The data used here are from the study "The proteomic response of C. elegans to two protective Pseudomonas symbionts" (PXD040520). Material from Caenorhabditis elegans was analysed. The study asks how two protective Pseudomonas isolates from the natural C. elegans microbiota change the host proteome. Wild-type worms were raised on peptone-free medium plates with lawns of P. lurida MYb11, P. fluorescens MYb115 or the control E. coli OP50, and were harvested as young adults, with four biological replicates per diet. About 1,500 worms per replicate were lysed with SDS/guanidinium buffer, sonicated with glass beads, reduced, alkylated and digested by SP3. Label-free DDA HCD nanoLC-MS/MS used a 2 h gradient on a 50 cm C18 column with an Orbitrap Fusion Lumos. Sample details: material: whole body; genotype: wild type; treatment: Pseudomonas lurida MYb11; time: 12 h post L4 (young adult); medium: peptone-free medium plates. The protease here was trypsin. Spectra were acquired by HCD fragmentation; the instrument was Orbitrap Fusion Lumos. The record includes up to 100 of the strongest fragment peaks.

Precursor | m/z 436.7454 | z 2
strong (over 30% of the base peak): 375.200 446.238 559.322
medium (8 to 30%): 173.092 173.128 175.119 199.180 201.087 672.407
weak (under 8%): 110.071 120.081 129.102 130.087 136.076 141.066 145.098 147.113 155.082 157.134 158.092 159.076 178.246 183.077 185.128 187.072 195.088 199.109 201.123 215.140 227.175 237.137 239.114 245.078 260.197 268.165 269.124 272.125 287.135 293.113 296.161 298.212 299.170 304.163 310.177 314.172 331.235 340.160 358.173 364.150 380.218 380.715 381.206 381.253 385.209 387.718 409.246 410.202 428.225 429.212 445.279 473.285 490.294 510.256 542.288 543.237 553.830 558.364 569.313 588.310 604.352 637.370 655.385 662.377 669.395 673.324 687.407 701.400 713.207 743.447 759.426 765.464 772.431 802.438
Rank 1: EALLAAER, near certain, 99%
Mods: none; Elemental formula: C37H65N11O13; Calculated mass: 871.4763 Da; Error: -0.1 ppm; Share of listed intensity explained: 70%; Bonds covered: 7 of 7; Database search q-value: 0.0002; Protein match: T-complex protein 1 subunit zeta (cct-6, P46550); Location: 257-264; Measured neutral mass: 871.476 Da; Stretches of unproven order: none
Fragment assignments: 157.134 is int. AL-CO | 158.092 is y1-NH3 | 173.092 is a2 | 175.119 is y1 | 183.077 is b2-H2O | 185.128 is int. AL | 199.180 is int. LL-CO | 201.087 is b2 | 227.175 is int. LL | 272.125 is int. AAE | 287.135 is y2-NH3 | 296.161 is b3-H2O | 298.212 is int. ALL | 304.163 is y2 | 314.172 is b3 | 358.173 is y3-NH3 | 375.200 is y3 | 385.209 is int. LAAE | 409.246 is b4-H2O | 428.225 is y4-H2O | 429.212 is y4-NH3 | 446.238 is y4 | 559.322 is y5 | 655.385 is y6-NH3 | 672.407 is y6 | 743.447 is y7